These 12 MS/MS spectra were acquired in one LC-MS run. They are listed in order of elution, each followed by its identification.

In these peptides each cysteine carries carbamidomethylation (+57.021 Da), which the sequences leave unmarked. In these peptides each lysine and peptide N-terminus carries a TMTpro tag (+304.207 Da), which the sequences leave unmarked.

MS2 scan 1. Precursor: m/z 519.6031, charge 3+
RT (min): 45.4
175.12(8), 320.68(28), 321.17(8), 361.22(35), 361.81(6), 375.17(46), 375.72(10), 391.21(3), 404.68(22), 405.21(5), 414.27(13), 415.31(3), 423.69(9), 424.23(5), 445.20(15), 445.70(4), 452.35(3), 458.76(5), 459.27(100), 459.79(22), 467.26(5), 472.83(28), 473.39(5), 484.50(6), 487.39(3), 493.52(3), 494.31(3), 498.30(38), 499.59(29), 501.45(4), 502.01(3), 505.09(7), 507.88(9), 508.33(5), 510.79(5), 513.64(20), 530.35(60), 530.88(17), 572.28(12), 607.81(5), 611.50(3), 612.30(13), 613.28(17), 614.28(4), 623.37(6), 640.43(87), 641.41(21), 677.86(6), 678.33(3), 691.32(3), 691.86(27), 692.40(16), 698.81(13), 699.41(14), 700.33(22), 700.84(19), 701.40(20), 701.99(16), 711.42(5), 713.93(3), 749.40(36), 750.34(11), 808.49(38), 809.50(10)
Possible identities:
#1 CFHPAPEAPAR [99%]
Modified residues: only the fixed ones
Formula: C63[13C]7H106N18[15N]2O18S
Error: -1.0 ppm
Neutral mass: 1555.787 Da
Annotated peaks: 459.27 (b5^2); 640.43 (y6); 375.17 (b3^2); 808.49 (y8); 749.40 (b3); 320.68 (y6^2); 691.86 (b10^2); 404.68 (y8^2); 641.41 (y6 isotope); 513.64 (parent-H2O^3); 414.27 (y4); 612.30 (b2); 572.28 (b7^2); 750.34 (b3 isotope); 809.50 (y8 isotope); 507.88 (b6^2); 423.69 (b4^2); 175.12 (y1); 607.81 (b8^2); 711.42 (y7); 473.39 (y9^2); 415.31 (y4 isotope)

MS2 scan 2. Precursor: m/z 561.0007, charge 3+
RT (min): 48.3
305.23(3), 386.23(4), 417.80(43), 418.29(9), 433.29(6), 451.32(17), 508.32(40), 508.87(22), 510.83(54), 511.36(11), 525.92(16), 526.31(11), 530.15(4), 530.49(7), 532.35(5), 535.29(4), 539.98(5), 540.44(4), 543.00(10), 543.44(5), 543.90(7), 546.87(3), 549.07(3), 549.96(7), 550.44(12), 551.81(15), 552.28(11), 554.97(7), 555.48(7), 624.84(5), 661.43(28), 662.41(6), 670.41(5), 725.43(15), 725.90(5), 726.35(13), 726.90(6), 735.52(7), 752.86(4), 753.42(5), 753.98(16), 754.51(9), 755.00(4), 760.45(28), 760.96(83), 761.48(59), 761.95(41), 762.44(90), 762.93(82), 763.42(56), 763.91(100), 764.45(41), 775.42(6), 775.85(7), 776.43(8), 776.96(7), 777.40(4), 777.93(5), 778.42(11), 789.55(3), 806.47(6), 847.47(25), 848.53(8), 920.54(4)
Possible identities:
#1 QVEGELNKR [90%]
Modified residues: only the fixed ones
Formula: C60[13C]14H127N17[15N]4O22
Error: -0.8 ppm
Neutral mass: 1679.980 Da
Annotated peaks: 510.83 (y6^2); 417.80 (y4^2); 661.43 (b3); 847.47 (b5); 753.98 (b8^2); 848.53 (b5 isotope); 662.41 (b3 isotope); 433.29 (b1); 624.84 (y8^2); 532.35 (b2)

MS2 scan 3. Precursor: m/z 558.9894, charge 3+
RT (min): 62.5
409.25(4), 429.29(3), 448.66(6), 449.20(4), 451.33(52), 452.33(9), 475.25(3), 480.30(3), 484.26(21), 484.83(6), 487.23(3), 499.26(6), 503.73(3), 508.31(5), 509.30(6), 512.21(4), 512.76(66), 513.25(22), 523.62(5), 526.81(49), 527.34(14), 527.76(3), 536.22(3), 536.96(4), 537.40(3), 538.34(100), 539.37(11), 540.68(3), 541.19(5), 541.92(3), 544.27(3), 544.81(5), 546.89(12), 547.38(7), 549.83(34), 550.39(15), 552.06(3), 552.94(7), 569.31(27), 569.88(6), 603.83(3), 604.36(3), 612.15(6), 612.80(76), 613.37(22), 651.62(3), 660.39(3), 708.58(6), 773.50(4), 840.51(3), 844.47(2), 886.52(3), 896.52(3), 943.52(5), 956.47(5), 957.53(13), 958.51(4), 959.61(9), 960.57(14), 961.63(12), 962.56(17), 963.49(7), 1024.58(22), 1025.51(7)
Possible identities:
#1 YVAEEAGISK [99%]
Modified residues: only the fixed ones
Formula: C63[13C]14H125N13[15N]4O23
Error: -1.3 ppm
Neutral mass: 1673.946 Da
Annotated peaks: 538.34 (y2); 612.80 (b9^2); 512.76 (b7^2); 451.33 (y1); 569.31 (b8^2); 1024.58 (b7); 484.26 (b6^2); 452.33 (y1 isotope); 1025.51 (b7 isotope); 708.58 (y4); 896.52 (b5)

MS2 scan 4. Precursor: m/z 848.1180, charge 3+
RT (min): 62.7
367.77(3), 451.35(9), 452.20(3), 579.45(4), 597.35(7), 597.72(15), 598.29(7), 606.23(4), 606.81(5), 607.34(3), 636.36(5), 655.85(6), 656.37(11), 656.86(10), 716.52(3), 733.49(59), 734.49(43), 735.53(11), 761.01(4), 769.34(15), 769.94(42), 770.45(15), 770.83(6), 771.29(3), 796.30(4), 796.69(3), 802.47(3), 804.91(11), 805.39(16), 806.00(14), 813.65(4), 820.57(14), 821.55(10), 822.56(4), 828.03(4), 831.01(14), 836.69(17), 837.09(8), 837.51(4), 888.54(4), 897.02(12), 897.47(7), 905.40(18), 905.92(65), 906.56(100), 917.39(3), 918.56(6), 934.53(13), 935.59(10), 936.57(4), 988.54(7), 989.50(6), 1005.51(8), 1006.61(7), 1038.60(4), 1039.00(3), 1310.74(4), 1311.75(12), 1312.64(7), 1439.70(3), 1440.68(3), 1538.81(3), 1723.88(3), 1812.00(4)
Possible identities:
#1 DGFGQTETAVQVANSPGQK [90%]
Modified residues: only the fixed ones
Formula: C97[13C]14H178N26[15N]4O37
Error: +0.1 ppm
Neutral mass: 2541.332 Da
Annotated peaks: 905.92 (b15^2); 733.49 (y4); 805.39 (b13^2); 769.34 (b12^2); 820.57 (y5); 934.53 (y6); 935.59 (y6 isotope); 451.35 (y1); 1005.51 (y7); 988.54 (y7-NH3); 597.35 (b9-H2O^2); 655.85 (b10^2); 989.50 (y7-NH3 isotope); 636.36 (y3); 579.45 (y2); 1310.74 (b10); 802.47 (y5-H2O); 716.52 (y4-NH3); 452.20 (y1 isotope)

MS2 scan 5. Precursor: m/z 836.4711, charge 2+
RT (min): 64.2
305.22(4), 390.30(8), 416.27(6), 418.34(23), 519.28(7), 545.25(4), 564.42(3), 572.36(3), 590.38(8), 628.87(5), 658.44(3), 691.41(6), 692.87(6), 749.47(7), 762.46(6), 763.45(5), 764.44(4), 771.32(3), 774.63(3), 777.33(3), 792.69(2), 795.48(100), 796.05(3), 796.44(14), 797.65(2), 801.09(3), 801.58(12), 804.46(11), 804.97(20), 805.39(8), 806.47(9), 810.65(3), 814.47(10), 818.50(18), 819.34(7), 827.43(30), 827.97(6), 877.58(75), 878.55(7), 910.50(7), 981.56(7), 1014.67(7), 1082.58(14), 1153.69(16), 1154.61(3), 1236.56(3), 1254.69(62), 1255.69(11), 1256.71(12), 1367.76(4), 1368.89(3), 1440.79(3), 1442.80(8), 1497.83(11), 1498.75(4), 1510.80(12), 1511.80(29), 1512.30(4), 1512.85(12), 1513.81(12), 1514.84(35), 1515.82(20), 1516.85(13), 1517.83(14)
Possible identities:
#1 ITATADHLEQLR [99%]
Modified residues: only the fixed ones
Formula: C66[13C]7H123N19[15N]2O23
Error: +0.0 ppm
Neutral mass: 1670.928 Da
Annotated peaks: 795.48 (y6); 877.58 (b6); 1254.69 (y11); 827.43 (parent-H2O^2); 418.34 (b1); 1153.69 (y10); 1082.58 (y9); 1256.71 (b9); 1255.69 (y11 isotope); 1497.83 (b11); 590.38 (b3); 390.30 (a1); 1014.67 (b7); 519.28 (b2); 749.47 (b11^2); 910.50 (y7); 878.55 (b6 isotope); 981.56 (y8); 691.41 (b4); 416.27 (y3); 692.87 (b10^2); 762.46 (b5); 628.87 (b9^2); 1367.76 (b10-NH3); 1498.75 (b11 isotope); 545.25 (y4); 1154.61 (y10 isotope); 658.44 (y5); 572.36 (b3-H2O); 1368.89 (b10-NH3 isotope)

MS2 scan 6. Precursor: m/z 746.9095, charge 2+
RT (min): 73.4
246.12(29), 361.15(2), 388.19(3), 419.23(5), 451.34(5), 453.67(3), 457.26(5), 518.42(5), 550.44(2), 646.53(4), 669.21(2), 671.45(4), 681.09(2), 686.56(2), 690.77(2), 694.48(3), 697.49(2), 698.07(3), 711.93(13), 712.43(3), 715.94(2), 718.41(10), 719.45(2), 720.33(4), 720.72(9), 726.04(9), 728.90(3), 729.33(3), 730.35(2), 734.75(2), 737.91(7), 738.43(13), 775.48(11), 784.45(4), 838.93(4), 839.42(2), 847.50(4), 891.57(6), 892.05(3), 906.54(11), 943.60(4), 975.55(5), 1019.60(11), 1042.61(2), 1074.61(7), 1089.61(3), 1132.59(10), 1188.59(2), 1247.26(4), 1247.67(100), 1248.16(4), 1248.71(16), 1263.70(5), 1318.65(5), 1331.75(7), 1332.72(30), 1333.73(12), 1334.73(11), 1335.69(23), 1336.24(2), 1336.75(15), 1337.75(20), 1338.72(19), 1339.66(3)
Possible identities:
#1 NVQEMLIDAR [99%]
Modified residues: only the fixed ones
Formula: C57[13C]7H110N16[15N]2O20S
Error: +0.3 ppm
Neutral mass: 1491.804 Da
Annotated peaks: 1247.67 (b8); 246.12 (y2); 775.48 (b4); 906.54 (b5); 1019.60 (b6); 718.41 (y6); 1132.59 (b7); 1074.61 (y9); 737.91 (parent-H2O^2); 975.55 (y8); 419.23 (b1); 457.26 (y4-NH3); 518.42 (b2); 1318.65 (b9); 646.53 (b3); 847.50 (y7); 719.45 (y6 isotope); 361.15 (y3)

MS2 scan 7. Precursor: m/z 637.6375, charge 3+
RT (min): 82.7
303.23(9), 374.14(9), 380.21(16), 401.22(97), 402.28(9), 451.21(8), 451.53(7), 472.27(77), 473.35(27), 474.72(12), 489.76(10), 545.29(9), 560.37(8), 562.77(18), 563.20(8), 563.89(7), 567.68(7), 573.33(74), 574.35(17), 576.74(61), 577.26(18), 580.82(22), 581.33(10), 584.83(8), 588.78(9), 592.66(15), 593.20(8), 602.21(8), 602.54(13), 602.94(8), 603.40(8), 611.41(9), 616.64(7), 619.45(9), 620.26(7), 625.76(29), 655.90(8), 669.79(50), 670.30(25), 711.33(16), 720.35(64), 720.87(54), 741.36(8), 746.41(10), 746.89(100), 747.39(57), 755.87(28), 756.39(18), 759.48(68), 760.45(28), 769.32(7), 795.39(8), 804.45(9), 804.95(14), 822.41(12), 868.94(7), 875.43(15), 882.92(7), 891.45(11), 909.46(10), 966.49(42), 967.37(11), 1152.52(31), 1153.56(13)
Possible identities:
#1 SWDESGWWTAPER [99%]
Modified residues: only the fixed ones
Formula: C81[13C]7H120N20[15N]2O26
Error: -0.7 ppm
Neutral mass: 1909.891 Da
Annotated peaks: 746.89 (b10-H2O^2); 401.22 (y3); 472.27 (y4); 573.33 (y5); 759.48 (y6); 720.35 (b9^2); 576.74 (b7^2); 669.79 (b8^2); 966.49 (b6); 1152.52 (b7); 755.87 (b10^2); 574.35 (y5 isotope); 380.21 (y6^2); 711.33 (b9-H2O^2); 1153.56 (b7 isotope); 474.72 (b6-H2O^2); 822.41 (b4); 967.37 (b6 isotope); 891.45 (b5-H2O); 909.46 (b5); 545.29 (y9^2); 402.28 (y3 isotope); 804.45 (b4-H2O or b11^2); 741.36 (y6-H2O); 795.39 (b11-H2O^2); 560.37 (b2-H2O); 868.94 (b12^2)

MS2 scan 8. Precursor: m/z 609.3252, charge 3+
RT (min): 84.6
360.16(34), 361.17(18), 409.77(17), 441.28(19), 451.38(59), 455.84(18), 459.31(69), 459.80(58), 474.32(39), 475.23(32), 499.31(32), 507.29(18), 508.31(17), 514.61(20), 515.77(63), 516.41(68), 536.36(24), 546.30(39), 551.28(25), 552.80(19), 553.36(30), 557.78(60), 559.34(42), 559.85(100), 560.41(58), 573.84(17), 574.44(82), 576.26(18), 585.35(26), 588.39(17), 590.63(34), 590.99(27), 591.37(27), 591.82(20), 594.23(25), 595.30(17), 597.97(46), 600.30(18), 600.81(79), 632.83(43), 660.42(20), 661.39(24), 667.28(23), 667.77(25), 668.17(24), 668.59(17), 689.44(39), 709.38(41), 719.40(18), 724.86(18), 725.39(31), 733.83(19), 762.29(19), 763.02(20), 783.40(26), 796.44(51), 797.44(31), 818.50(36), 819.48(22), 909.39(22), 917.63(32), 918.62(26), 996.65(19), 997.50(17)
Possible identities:
#1 IDADVVLSDSFGGAR [90%]
Modified residues: only the fixed ones
Formula: C73[13C]7H129N19[15N]2O27
Error: -0.3 ppm
Neutral mass: 1824.954 Da
Annotated peaks: 515.77 (b7^2); 796.44 (y8); 559.34 (b8^2); 709.38 (y7); 818.50 (b5); 360.16 (y4); 917.63 (b6); 797.44 (y8 isotope); 594.23 (y6); 819.48 (b5 isotope); 909.39 (y9); 660.42 (b10^2); 507.29 (y5); 719.40 (b4)

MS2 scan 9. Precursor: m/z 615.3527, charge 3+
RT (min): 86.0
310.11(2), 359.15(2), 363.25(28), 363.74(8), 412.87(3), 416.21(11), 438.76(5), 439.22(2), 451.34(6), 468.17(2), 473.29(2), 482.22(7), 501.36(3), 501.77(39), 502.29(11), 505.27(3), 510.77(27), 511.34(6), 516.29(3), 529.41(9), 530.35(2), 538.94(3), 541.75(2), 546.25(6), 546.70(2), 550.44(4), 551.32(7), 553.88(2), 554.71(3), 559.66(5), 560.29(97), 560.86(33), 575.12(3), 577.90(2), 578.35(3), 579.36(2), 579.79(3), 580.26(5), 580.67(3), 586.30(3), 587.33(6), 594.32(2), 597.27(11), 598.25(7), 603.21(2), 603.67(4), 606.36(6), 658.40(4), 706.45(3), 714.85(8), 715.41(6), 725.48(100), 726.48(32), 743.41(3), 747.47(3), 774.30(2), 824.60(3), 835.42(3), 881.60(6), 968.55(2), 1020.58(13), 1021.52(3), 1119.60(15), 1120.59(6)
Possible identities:
#1 EALEESGVPVLGALR [99%]
Modified residues: only the fixed ones
Formula: C75[13C]7H139N19[15N]2O26
Error: -0.7 ppm
Neutral mass: 1843.036 Da
Annotated peaks: 725.48 (y7); 560.29 (b8^2); 501.77 (b7-H2O^2); 726.48 (y7 isotope); 363.25 (y7^2); 510.77 (b7^2); 1119.60 (b8); 1020.58 (b7); 416.21 (y4); 529.41 (y5); 1120.59 (b8 isotope); 881.60 (y9); 658.40 (b10^2); 747.47 (b4); 1021.52 (b7 isotope); 412.87 (y8^2); 505.27 (b2); 743.41 (b12^2); 824.60 (y8); 530.35 (y5 isotope); 968.55 (y10)

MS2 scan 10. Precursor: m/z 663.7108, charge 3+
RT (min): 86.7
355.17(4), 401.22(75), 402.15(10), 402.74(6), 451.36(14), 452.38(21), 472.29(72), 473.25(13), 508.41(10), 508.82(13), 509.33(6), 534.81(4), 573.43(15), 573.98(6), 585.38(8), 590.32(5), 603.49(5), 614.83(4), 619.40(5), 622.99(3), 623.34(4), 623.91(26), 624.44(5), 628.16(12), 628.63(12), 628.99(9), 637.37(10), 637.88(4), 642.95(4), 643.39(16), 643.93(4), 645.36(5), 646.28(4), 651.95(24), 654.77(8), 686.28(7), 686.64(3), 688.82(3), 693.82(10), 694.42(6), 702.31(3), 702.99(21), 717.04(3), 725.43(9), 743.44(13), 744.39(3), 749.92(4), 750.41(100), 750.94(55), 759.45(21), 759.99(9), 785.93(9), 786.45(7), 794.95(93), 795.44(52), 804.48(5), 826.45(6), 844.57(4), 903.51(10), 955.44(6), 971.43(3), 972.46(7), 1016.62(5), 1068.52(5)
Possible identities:
#1 TVGELVLETGTLAPER [99%]
Modified residues: only the fixed ones
Formula: C81[13C]7H150N20[15N]2O29
Error: -0.4 ppm
Neutral mass: 1988.111 Da
Annotated peaks: 750.41 (b12-H2O^2); 794.95 (b13^2); 401.22 (y3); 472.29 (y4); 623.91 (b9^2); 702.99 (b11^2); 452.38 (b6^2); 759.45 (b12^2); 643.39 (b10-H2O^2); 573.43 (b8^2); 473.25 (y4 isotope); 743.44 (y7); 903.51 (b6); 693.82 (b11-H2O^2); 402.15 (y3 isotope); 725.43 (y7-H2O); 785.93 (b13-H2O^2); 585.38 (y5); 686.28 (y6); 804.48 (b5); 1016.62 (b7); 844.57 (y8); 744.39 (y7 isotope)

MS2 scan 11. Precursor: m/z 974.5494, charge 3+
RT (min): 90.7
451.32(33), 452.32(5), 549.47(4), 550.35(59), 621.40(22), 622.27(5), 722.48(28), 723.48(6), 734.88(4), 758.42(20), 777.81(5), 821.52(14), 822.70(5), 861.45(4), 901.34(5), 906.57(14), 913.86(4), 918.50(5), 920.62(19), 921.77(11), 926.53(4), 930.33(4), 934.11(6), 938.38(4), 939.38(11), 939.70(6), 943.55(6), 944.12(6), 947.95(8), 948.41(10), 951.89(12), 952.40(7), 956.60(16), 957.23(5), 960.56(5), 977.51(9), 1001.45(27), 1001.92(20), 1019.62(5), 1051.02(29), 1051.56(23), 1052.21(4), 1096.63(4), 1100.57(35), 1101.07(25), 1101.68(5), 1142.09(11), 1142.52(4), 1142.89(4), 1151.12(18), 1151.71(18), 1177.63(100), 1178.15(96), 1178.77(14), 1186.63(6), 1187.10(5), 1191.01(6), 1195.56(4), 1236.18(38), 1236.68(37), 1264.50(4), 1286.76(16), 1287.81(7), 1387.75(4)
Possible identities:
#1 VSGGSDVAPLVTVDDDAVVVTAVK [90%]
Modified residues: only the fixed ones
Formula: C116[13C]14H219N27[15N]4O43
Error: +0.3 ppm
Neutral mass: 2920.626 Da
Annotated peaks: 1177.63 (b22-H2O^2); 550.35 (y2); 1236.18 (b23^2); 1100.57 (b20^2); 451.32 (y1); 1051.02 (b19^2); 722.48 (y4); 1001.45 (b18^2); 621.40 (y3); 920.62 (y6); 1151.12 (b21^2); 1286.76 (b11); 906.57 (b7); 821.52 (y5); 951.89 (b17^2); 921.77 (y6 isotope); 1142.09 (b21-H2O^2); 977.51 (b8); 1287.81 (b11 isotope); 723.48 (y4 isotope); 1186.63 (b22^2); 622.27 (y3 isotope); 1019.62 (y7); 822.70 (y5 isotope); 452.32 (y1 isotope); 734.88 (b13-H2O^2); 1387.75 (b12)

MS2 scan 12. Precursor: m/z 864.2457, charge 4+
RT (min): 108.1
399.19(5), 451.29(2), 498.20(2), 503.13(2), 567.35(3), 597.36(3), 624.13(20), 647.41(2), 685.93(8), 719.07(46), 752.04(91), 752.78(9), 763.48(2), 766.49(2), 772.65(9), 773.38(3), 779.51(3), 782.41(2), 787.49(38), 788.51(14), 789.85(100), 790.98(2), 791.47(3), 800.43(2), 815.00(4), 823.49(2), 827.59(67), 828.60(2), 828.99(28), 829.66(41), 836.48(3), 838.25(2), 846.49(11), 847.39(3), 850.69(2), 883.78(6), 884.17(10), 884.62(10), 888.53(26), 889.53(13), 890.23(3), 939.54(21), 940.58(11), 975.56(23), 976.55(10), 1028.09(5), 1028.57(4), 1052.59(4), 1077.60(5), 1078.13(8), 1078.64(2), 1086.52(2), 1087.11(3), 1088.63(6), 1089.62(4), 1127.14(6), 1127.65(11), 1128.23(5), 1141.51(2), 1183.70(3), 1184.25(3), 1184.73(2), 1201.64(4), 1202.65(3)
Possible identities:
#1 GPVHPLVELPSLLPDADVVILSTPLTEATR [90%]
Modified residues: only the fixed ones
Formula: C151[13C]7H262N36[15N]2O47
Error: +2.4 ppm
Neutral mass: 3452.954 Da
Annotated peaks: 787.49 (y7); 828.99 (b13^2); 888.53 (y8); 975.56 (y9); 624.13 (b9^2); 788.51 (y7 isotope); 889.53 (y8 isotope); 976.55 (y9 isotope); 772.65 (b12^2); 1088.63 (y10); 1127.14 (b19^2); 1028.09 (b17^2); 1201.64 (y11); 1089.62 (y10 isotope); 1202.65 (y11 isotope)

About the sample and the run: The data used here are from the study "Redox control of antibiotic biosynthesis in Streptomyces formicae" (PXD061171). This sample is of Streptomyces formicae origin. Experimental condition: material: whole-cell biomass; medium: SFM agar; time: 5 days growth. Enzyme: trypsin. Instrument: Orbitrap Eclipse, CID. Low-resolution MS/MS; allow 0.5 m/z on fragment masses.